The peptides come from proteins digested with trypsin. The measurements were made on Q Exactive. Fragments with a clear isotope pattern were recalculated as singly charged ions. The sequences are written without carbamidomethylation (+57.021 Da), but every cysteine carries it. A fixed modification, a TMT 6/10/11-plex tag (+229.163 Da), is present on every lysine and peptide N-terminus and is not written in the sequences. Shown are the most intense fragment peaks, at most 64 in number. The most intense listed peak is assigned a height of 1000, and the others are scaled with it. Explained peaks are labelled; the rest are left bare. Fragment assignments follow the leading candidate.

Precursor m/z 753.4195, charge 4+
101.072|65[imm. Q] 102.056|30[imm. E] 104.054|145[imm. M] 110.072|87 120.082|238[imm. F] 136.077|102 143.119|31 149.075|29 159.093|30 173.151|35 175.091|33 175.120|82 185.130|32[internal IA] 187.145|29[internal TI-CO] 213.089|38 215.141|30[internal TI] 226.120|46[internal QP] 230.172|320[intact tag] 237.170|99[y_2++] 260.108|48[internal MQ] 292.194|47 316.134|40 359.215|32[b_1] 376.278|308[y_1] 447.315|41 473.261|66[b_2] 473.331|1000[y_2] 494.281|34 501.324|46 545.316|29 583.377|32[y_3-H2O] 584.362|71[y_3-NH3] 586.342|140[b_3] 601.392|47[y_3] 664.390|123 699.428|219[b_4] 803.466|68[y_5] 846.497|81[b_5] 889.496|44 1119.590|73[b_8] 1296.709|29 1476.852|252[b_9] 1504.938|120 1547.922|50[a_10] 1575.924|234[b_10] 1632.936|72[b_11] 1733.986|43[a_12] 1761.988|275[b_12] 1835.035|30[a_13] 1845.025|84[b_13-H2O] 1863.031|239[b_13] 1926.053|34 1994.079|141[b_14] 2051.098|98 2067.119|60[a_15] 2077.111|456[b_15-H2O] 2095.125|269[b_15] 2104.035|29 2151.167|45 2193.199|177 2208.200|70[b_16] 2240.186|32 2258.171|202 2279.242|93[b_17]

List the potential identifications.
1. ENLLFSADKVGETMTIAMQPK (prob. 0.99)

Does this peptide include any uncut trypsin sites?
Uncut after K9; total 1.

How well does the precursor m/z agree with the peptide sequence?
Using the theoretical m/z of 753.4195, one obtains an error of 0.0 ppm.